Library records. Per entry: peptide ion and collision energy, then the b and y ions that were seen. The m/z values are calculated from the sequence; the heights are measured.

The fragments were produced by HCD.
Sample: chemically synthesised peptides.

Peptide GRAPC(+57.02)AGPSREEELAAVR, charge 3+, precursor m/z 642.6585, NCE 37
175.119 / 999 [y1+]
214.130 / 190 [b2+]
285.167 / 100 [b3+]
416.262 / 190 [y4+]
505.751 / 100 [b10++]
529.346 / 230 [y5+]
542.250 / 90 [b5+]
613.287 / 120 [b6+]
634.794 / 130 [b12++]
657.344 / 340 [y12++]
658.388 / 140 [y6+]
670.309 / 340 [b7+]
692.863 / 280 [y13++]
699.315 / 470 [b13++]
755.857 / 200 [b14++]
772.878 / 310 [y14++]
787.431 / 210 [y7+]
791.376 / 569 [b15++]
821.404 / 859 [y15++]
826.894 / 639 [b16++]
856.923 / 460 [y16++]
876.428 / 110 [b17++]
916.473 / 200 [y8+]

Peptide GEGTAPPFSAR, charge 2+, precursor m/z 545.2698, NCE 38
175.119 / 70 [y1+]
187.071 / 190 [b2+]
244.093 / 70 [b3+]
246.156 / 20 [y2+]
289.158 / 110 [y5++]
333.188 / 40 [y3+]
337.685 / 310 [y6++]
345.140 / 20 [b4+]
480.257 / 60 [y4+]
577.309 / 350 [y5+]
674.362 / 999 [y6+]
745.399 / 260 [y7+]
846.447 / 40 [y8+]
903.468 / 170 [y9+]

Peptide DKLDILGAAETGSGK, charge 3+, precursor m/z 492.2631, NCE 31
147.113 / 90 [y1+]
204.134 / 110 [y2+]
244.129 / 80 [b2+]
291.166 / 150 [y3+]
325.161 / 40 [y7++]
348.188 / 390 [y4+]
349.708 / 30 [b6++]
357.213 / 60 [b3+]
360.680 / 30 [y8++]
378.219 / 40 [b7++]
449.235 / 689 [y5+]
472.240 / 400 [b4+]
578.278 / 609 [y6+]
585.324 / 969 [b5+]
649.315 / 759 [y7+]
698.408 / 100 [b6+]
720.352 / 210 [y8+]
755.430 / 310 [b7+]
777.374 / 999 [y9+]
826.467 / 160 [b8+]
890.458 / 30 [y10+]
897.504 / 40 [b9+]

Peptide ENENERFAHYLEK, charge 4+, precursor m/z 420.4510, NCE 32
147.113 / 999 [y1+]
244.093 / 80 [b2+]
276.155 / 569 [y2+]
276.655 / 110 [y4++]
345.184 / 400 [y5++]
355.194 / 160 [y8+++]
380.703 / 140 [y6++]
389.239 / 619 [y3+]
398.208 / 290 [y9+++]
436.223 / 240 [y10+++]
454.237 / 140 [y7++]
479.237 / 100 [y11+++]
517.251 / 60 [y12+++]
532.288 / 80 [y8++]
552.303 / 889 [y4+]
596.809 / 110 [y9++]
653.831 / 130 [y10++]
689.362 / 190 [y5+]
718.352 / 50 [y11++]
760.399 / 40 [y6+]
907.467 / 30 [y7+]
919.390 / 20 [b7+]